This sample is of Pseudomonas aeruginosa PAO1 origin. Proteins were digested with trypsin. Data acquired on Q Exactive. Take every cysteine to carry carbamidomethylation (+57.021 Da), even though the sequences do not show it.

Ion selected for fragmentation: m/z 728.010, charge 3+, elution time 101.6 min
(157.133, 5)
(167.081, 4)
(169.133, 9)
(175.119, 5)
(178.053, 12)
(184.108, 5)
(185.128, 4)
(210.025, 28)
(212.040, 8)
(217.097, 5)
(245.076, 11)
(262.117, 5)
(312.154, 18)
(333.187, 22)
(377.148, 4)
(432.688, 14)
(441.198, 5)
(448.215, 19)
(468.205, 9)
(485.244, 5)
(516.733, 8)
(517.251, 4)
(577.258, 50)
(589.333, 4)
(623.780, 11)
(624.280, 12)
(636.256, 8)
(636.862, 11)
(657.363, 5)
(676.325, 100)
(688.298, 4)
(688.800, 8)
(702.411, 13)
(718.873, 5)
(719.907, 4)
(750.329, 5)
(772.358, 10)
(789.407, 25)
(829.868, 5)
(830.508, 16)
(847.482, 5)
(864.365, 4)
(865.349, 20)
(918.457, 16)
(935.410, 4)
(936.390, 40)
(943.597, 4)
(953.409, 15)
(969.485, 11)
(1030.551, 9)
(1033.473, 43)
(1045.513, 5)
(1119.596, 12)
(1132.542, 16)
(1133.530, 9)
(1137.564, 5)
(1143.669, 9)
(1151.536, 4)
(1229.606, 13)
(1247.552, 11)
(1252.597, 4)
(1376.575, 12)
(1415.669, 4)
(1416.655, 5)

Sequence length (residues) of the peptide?
Peptide length = 20 residues.

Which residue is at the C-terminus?
Arginine, symbol R.

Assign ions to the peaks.
175.119: y_1
245.076: int(DE)
312.154: int(PVD)
333.187: y_3
432.688: b_8-H2O²⁺
441.198: int(PVDE)
448.215: y_4
468.205: b_9-H2O²⁺
516.733: b_10-H2O²⁺
517.251: y_9²⁺
577.258: y_5
623.780: b_12-H2O²⁺
624.280: b_12-NH3²⁺
636.256: b_6-H2O
676.325: y_6
688.298: b_13-H2O²⁺
688.800: b_13-NH3²⁺
750.329: b_7-NH3
789.407: y_7
864.365: b_8-H2O
865.349: b_8-NH3
918.457: y_8
935.410: b_9-H2O
936.390: b_9-NH3
953.409: b_9
1033.473: y_9
1132.542: y_10
1229.606: y_11
1247.552: b_12-NH3
1376.575: b_13-NH3
1415.669: y_13

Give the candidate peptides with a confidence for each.
1. QMGAEHIDAPVDEIVEDSAR [very high, 99%]